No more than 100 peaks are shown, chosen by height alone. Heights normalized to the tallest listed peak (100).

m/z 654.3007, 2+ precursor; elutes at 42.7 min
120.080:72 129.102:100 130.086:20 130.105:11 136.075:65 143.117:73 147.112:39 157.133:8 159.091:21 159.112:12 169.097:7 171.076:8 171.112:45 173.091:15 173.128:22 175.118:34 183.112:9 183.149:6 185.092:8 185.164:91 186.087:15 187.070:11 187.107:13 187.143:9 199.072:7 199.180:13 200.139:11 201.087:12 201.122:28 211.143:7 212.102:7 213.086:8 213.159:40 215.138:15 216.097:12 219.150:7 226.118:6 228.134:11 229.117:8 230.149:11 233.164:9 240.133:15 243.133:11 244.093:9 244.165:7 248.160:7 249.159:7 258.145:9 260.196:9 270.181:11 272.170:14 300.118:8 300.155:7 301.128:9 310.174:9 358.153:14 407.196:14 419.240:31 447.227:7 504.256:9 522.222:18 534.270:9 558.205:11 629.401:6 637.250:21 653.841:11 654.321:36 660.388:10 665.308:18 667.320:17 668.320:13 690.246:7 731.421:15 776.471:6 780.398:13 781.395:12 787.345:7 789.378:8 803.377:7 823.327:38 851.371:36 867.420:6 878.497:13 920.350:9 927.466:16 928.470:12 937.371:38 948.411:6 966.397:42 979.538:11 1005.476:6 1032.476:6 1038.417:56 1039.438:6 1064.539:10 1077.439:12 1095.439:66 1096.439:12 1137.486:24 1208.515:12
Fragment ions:
a2: 185.16
imm. F: 120.08
y9: 1095.44
y8: 966.40
b2: 213.16
y7: 851.37
y1: 175.12
y3: 419.24
y5: 665.31
y2: 272.17
y10: 1208.52
y9-18: 1077.44
y9 13C: 1096.44
y4: 534.27
Hits:
  VLEDGEMDFPR (secure, 99%)
Mods: none | Elemental formula: C56H86N14O20S | Theoretical neutral mass: 1306.5864 Da | Explained intensity: 27% | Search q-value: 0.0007

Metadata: Conditions of this sample: organism: Dichocoenia stokesii; material: coral nubbin (tissue with skeleton). The protease here was trypsin. Analysis was carried out on Orbitrap Fusion Lumos.